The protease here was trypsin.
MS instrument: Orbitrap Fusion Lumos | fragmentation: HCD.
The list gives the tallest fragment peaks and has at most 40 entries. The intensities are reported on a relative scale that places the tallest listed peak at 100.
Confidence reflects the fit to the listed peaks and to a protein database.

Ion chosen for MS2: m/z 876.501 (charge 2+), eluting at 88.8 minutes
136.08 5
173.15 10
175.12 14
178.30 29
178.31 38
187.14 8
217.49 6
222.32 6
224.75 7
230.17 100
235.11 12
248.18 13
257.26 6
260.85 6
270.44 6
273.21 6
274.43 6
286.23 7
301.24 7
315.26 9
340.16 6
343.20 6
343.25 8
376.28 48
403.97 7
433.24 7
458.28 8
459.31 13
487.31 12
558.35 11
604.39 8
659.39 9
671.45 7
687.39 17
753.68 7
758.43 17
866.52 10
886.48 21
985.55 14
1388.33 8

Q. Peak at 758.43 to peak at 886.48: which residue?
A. The observed gap, 128.05, agrees with the residue mass of glutamine (Q), 128.06.

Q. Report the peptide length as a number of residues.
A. Number of residues: 12.

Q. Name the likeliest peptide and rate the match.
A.
1) [+229.1629]-GSLAEAQVYLDK[+229.1629] | almost certain, 99%

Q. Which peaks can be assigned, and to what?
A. 136.08 is immonium Y, 230.17 is whole tag, 376.28 is y1, 459.31 is a3, 487.31 is b3, 558.35 is b4, 604.39 is y3, 687.39 is b5, 758.43 is b6, 866.52 is y5, 886.48 is b7, 985.55 is b8

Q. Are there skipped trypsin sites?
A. No site was missed.

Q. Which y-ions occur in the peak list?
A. y1, y3 and y5.

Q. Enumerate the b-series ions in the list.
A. b3, b4, b5, b6, b7 and b8.